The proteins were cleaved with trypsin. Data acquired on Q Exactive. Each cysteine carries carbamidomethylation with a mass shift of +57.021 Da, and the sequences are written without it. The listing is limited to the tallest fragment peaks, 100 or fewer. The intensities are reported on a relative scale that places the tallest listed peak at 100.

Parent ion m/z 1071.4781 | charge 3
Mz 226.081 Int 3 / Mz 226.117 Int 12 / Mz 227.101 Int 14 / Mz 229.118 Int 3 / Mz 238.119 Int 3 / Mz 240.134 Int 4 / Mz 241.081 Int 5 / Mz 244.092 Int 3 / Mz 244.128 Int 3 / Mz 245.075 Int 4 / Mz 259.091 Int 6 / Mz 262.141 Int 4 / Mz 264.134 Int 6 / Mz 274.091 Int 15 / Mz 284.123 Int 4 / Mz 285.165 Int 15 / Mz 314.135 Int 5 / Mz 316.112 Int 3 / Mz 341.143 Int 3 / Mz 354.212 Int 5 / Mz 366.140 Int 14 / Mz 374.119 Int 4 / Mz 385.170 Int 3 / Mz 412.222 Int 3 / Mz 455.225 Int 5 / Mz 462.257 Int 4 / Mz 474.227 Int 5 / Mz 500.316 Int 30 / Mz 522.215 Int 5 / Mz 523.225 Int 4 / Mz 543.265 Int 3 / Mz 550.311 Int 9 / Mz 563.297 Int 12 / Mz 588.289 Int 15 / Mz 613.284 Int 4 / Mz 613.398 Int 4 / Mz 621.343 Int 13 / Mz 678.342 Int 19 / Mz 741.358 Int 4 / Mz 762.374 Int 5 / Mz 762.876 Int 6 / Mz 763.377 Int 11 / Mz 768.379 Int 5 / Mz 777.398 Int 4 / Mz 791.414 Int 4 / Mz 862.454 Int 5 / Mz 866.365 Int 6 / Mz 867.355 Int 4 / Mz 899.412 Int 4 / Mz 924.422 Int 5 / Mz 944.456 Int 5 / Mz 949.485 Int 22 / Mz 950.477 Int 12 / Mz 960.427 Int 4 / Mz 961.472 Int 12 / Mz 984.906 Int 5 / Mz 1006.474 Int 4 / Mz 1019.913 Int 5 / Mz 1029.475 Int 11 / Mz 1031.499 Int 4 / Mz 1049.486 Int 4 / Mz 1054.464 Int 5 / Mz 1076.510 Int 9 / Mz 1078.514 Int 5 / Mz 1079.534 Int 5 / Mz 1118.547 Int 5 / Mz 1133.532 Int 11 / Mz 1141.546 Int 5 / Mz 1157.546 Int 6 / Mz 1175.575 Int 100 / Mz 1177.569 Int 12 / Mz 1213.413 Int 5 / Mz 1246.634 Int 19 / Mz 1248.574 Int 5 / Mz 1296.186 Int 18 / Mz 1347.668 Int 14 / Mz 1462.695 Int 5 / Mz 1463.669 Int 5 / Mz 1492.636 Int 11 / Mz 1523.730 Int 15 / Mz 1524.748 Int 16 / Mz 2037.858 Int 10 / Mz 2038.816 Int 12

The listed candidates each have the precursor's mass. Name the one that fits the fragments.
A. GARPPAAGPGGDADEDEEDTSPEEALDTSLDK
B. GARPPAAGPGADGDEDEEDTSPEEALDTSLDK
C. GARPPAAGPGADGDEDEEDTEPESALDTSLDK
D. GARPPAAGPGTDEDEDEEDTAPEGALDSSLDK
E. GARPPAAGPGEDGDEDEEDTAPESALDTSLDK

E
Ion matches (b and y): 9 for A, 9 for B, 14 for C, 7 for D and 22 for E.

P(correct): 0.90
Peak annotations: 226.12: AGP internal; 227.10: PE internal; 229.12: LD internal; 240.13: PAA internal; 241.08: EE-H2O internal; 244.13: y2-H2O; 245.08: ED internal; 259.09: EE internal; 262.14: y2; 284.12: PGE internal; 285.17: b3; 314.14: PES internal; 374.12: EDE internal; 385.17: DTAP internal; 462.26: y4; 550.31: b6; 563.30: y5; 588.29: y11 2+; 613.28: PESALD internal; 621.34: b7; 678.34: y6; 791.41: y7; 862.45: y8; 867.36: b18-NH3 2+; 944.46: b11-NH3; 949.49: y9; 961.47: b11; 1076.51: b12; 1078.51: y10; 1133.53: b13; 1157.55: y11-H2O; 1175.58: y11; 1246.63: y12; 1248.57: b14; 1347.67: y13; 1462.70: y14; 1492.64: b16; 2037.86: b21